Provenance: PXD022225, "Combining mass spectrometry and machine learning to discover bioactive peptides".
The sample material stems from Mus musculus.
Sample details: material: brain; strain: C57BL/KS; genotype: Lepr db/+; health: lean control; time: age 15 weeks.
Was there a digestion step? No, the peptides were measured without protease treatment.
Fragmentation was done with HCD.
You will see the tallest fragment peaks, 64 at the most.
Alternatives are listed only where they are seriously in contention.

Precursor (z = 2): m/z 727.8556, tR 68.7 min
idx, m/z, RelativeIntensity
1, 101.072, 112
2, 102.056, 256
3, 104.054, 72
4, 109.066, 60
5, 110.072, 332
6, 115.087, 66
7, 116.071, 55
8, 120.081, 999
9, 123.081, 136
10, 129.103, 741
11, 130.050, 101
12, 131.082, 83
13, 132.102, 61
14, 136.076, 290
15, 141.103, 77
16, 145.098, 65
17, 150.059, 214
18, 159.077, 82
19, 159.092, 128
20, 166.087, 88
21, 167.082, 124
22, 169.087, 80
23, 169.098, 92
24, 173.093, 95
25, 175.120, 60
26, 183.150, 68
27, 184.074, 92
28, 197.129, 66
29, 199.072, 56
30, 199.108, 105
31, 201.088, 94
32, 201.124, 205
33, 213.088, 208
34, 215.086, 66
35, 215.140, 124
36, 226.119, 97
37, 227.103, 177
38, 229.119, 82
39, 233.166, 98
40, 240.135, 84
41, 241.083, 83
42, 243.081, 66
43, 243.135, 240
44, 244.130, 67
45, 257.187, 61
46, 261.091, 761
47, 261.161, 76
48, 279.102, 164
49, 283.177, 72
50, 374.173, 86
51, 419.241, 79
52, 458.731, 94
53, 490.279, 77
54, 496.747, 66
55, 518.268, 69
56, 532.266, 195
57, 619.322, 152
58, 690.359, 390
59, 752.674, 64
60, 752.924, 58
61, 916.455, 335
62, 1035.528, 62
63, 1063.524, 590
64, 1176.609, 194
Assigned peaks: 150.059 is y1 +M, 279.102 is y2 +E, 169.098 is b2 +AP, 419.241 is b4 +IH, 490.279 is b5 +A, 619.322 is b6 +E, 690.359 is b7 +A, 916.455 is b9 +PE, 458.731 is b9^2, 1063.524 is b10 +F, 532.266 is b10^2, 1176.609 is b11 +I, 261.091 is y2-18, 374.173 is y3-18, 141.103 is a2, 1035.528 is a10, 173.093 is int. AE-28, 199.108 is int. PE-28, 201.088 is int. AE, 215.140 is int. IE-28, 227.103 is int. PE, 233.166 is int. FI-28, 243.135 is int. IE, 261.161 is int. FI, 102.056 is immonium E, 104.054 is immonium M, 110.072 is immonium H, 120.081 is immonium F
Leading candidate: APIHAEAPEFIEM 99%
Modified residues: none
Mass error: +3.8 ppm
Matched intensity: 61%
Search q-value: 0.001
Protein match: ATP synthase F(1) complex catalytic subunit beta, mitochondrial (Atp5f1b, P56480)
Residues: 164-176
Species: Mus musculus
Measured neutral mass: 1453.697 Da